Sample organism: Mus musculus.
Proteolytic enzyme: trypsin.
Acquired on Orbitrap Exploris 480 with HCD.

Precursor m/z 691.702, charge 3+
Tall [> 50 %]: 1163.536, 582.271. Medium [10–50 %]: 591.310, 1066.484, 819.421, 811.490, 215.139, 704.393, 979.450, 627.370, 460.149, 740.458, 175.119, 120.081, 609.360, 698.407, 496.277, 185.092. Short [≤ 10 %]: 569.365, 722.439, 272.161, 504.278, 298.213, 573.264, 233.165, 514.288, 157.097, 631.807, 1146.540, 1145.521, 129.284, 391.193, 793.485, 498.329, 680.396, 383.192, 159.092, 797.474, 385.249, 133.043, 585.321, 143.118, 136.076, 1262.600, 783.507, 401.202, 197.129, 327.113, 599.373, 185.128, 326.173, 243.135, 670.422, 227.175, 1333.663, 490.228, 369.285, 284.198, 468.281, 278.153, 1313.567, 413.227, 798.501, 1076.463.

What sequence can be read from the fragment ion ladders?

Precursor m/z 691.702, charge 3+, neutral mass 2072.084 Da.

y ladder, read from the C-terminal end, beginning with water plus a proton (19.018):
y1 175.119: +156.101 = R
y3 391.193: +216.074 = maybe D + T, or E + S; order not shown
y4 504.278: +113.085 = L/I
y5 591.310: +87.032 = S
y6 704.393: +113.083 = L/I
y7 819.421: +115.028 = D
y8 979.450: +160.029 = C(+57.02)
y9 1066.484: +87.034 = S
y10 1163.536: +97.052 = P
y11 1262.600: +99.064 = V
Interval from the last y ion to the full peptide (MH+): 810.49 = a gap that this step does not resolve

The b series goes from the N-terminus, and its starting value is a proton (1.007):
b2 243.135: +242.128 = maybe E + L/I, or K + N; order not shown
b4 401.202: +158.067 = maybe A + S, or G + T; order not shown
b5 514.288: +113.086 = L/I
b6 627.370: +113.082 = L/I
b7 740.458: +113.088 = L/I
b8 811.490: +71.032 = A

Sequence with mass gaps: (242.128 Da)(158.067 Da)LLLAVPSC[Carbamidomethyl]DLSL(216.074 Da)R. Mass does not tell L from I, so L stands for either.

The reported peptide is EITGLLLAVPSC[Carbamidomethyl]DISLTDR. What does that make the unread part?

242.128: EI, 242.127 by calculation
158.067: TG, 158.069 by calculation
216.074: TD, 216.075 by calculation
Its calculated mass is 2072.082 Da, and the precursor gives 2072.084.

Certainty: very strong
Interpreted peaks:
y10 1163.536
y10(2+) 582.271
y5 591.310
y9 1066.484
y7 819.421
b8 811.490
a2 215.139
y6 704.393
y8 979.450
b6 627.370
PSC[Carbamidomethyl]D internal 460.149
b7 740.458
y1 175.119
b6-18 609.360
b5-18 496.277
PS internal 185.092
b7-18 722.439
ITG internal 272.161
y4 504.278
LLA internal 298.213
y10-18(2+) 573.264
b5 514.288
PS-28 internal 157.097
y11(2+) 631.807
y10-18 1145.521
y3 391.193
b8-18 793.485
b4-18 383.192
immonium C(cam) 133.043
y11 1262.600
b4 401.202
VP internal 197.129
a6 599.373
LA internal 185.128
b3-18 326.173
b2 243.135
LL internal 227.175
y8(2+) 490.228
GLL internal 284.198